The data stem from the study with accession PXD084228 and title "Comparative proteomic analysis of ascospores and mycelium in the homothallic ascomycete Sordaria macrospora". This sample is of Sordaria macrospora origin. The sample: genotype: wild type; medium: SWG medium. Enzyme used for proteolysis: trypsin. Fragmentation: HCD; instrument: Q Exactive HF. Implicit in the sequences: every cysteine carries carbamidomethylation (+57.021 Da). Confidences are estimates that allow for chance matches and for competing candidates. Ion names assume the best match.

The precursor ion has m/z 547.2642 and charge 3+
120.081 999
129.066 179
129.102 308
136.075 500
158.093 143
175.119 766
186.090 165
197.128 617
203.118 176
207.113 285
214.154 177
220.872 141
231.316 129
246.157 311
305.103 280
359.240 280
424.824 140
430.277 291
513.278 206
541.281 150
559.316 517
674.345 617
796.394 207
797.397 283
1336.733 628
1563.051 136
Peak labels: 175.119 y1+ | 246.157 y2+ | 359.240 y3+ | 430.277 y4+ | 559.316 y5+ | 674.345 y6+ | 158.093 y1-NH3+ | 214.154 a2+ | 120.081 Imm-F
Assignment: QLSFTM[Oxidation]NQDEAIAR (strong)
PTMs: oxidation on M6 | Bonds covered: 6 of 13 | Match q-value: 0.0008 | Source protein: Heat shock protein Hsp88 (SMACR_01721, A0A8S8ZYJ1) | Residues: 359-372 | Taxon: Sordaria macrospora